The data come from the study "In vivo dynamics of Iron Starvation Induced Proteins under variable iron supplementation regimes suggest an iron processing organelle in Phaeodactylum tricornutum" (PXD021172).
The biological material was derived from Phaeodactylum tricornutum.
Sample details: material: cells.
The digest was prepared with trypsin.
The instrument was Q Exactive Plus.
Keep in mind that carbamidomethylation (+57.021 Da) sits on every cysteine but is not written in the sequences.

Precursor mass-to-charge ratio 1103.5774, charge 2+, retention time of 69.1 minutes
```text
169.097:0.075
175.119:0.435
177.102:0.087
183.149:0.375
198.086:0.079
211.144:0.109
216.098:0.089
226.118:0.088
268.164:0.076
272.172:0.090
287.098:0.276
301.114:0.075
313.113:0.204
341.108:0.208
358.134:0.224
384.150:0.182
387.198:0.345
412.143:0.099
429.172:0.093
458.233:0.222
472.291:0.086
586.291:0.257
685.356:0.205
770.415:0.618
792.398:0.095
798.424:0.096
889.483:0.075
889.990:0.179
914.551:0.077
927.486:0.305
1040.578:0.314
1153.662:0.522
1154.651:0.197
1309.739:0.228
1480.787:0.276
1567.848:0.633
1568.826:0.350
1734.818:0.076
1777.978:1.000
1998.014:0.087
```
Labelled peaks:
* 169.097 = AP internal
* 175.119 = y1+
* 183.149 = PI-CO internal
* 211.144 = PI internal
* 287.098 = b3+
* 301.114 = NDA internal
* 341.108 = b4-NH3+
* 358.134 = b4+
* 387.198 = y3+
* 412.143 = b5-NH3+
* 429.172 = b5+
* 458.233 = y4+
* 586.291 = y5+
* 685.356 = y6+
* 889.483 = y17++
* 927.486 = y8+
* 1040.578 = y9+
* 1153.662 = y10+
* 1309.739 = y12+
* 1480.787 = y14+
* 1567.848 = y15+
* 1777.978 = y17+
Proposed peptide: GNDAAPISGNGVLIELVQAPDR - secure
Chemical formula: C94H156N28O33 | Explained intensity: 70% | Backbone bonds with an ion: 14 of 21 | Species: Phaeodactylum tricornutum | Precursor neutral mass: 2205.140 Da | Residues whose order the peaks leave open: G1-D3, P6-I7, G9-N10, G11-V12, E15-L16, P20-D21